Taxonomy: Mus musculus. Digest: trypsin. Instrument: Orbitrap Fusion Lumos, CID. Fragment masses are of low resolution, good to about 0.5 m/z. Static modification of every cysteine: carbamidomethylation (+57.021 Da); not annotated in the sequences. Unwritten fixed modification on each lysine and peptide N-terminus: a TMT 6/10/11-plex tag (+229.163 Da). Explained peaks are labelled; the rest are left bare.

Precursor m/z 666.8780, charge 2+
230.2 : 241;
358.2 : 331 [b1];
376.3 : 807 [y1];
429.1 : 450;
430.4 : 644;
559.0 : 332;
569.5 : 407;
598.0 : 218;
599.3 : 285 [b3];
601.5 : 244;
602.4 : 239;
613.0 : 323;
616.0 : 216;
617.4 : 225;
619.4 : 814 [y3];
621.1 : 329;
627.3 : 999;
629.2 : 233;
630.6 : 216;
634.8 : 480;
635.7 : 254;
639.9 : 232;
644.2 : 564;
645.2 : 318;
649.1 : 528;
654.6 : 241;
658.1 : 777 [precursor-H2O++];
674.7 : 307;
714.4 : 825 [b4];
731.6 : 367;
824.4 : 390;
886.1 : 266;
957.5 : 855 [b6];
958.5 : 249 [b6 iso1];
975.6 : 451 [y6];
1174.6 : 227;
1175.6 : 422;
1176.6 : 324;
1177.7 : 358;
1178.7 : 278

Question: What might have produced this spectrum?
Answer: QLQDQDK
Certainty: 90%

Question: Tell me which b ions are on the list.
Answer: b1, b3, b4 and b6.

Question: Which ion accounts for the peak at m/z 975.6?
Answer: That's y6 at m/z 975.6, in other words the last 6 residues (LQDQDK), charge 1+.

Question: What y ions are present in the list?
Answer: y1, y3 and y6.

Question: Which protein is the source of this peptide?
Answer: Lymphocyte-specific protein 1 (Lsp1, P19973), residues 48 to 54.